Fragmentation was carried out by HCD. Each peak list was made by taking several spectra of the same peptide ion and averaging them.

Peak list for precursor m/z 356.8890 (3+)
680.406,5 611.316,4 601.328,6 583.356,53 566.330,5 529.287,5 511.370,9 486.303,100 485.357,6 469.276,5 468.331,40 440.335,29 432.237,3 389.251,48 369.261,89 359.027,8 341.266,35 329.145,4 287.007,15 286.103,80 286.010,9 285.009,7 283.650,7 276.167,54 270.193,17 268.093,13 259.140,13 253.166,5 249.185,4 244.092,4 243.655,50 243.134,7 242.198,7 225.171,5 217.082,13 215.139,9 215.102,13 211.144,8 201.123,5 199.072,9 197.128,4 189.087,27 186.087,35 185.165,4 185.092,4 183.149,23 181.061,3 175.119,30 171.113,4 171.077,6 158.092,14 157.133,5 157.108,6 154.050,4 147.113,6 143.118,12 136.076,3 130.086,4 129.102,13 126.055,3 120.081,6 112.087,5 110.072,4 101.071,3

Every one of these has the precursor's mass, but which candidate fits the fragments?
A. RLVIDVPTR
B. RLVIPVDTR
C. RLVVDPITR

C - RLVVDPITR. Matched b and y ions per candidate: 4 for A, 4 for B and 11 for C.

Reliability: secure
Peaks accounted for: 175.119 (y1), 276.167 (y2), 389.251 (y3), 486.303 (y4), 243.655 (y4²⁺), 601.328 (y5), 270.193 (b2), 369.261 (b3), 468.331 (b4), 583.356 (b5), 680.406 (b6), 157.108 (y1-H2O), 158.092 (y1-NH3), 259.140 (y2-NH3), 469.276 (y4-NH3), 253.166 (b2-NH3), 566.330 (b5-NH3), 242.198 (a2), 341.266 (a3), 440.335 (a4), 183.149 (internal-PI-CO), 197.128 (internal-IT-H2O), 211.144 (internal-PI), 215.102 (internal-VD), 215.139 (internal-IT), 112.087 (R-NH3 immonium)